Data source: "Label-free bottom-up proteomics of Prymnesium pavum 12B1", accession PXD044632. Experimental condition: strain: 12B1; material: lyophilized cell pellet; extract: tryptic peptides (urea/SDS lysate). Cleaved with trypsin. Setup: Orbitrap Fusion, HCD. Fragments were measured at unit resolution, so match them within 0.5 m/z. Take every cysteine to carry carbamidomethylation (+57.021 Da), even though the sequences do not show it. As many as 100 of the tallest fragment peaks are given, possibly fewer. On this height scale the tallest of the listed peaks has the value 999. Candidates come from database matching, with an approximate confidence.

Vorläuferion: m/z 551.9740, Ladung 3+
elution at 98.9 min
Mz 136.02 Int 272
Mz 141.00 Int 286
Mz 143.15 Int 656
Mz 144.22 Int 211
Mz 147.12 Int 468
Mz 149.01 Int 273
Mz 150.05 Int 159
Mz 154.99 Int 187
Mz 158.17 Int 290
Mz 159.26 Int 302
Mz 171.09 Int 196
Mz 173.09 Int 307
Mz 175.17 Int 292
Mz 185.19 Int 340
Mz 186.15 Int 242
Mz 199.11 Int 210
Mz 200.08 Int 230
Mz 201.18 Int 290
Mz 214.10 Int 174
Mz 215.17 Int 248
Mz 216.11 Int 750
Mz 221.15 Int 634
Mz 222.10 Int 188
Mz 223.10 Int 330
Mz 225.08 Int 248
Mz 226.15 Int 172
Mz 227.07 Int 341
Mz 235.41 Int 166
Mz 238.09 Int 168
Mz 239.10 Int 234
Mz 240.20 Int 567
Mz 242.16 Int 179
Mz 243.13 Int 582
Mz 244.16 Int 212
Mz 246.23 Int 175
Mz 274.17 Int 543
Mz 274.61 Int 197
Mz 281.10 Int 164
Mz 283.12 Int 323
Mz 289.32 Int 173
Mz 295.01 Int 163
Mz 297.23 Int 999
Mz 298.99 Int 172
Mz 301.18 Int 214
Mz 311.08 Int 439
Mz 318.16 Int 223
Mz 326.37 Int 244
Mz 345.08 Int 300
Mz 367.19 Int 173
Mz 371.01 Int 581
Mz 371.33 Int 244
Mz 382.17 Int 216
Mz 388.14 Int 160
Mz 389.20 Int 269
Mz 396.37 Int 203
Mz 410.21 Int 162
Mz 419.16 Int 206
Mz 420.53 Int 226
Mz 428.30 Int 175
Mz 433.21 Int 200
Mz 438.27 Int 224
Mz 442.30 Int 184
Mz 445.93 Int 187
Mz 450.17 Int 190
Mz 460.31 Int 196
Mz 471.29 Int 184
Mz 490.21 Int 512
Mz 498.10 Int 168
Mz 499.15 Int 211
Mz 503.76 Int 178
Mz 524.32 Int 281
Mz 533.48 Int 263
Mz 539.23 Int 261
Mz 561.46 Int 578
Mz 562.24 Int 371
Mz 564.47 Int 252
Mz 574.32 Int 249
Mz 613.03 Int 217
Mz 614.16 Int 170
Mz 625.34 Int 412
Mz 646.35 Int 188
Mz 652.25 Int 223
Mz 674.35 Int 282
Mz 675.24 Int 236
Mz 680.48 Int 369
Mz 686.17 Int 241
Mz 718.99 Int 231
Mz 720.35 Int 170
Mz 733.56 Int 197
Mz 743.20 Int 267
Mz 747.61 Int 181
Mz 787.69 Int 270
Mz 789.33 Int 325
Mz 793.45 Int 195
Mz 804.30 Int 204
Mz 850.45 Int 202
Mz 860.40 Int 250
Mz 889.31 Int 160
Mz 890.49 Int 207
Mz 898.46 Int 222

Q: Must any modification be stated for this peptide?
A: No modifications to list.

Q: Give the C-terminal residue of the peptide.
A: Lysine, K.

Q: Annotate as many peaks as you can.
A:
147.12 y1
318.16 y3
389.20 y4
490.21 y5
561.46 y6
674.35 y7
216.11 b2
625.34 b6
243.13 y2-H2O
199.11 b2-NH3
301.18 a3 or y3-NH3

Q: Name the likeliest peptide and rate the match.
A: {"TNLPAQIEILATAGNK": 0.99}

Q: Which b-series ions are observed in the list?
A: b2 and b6.

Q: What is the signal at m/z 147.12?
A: For m/z 147.12, the assignment is y1: the last residue (K), charge 1+.

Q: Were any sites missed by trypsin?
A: Zero missed sites.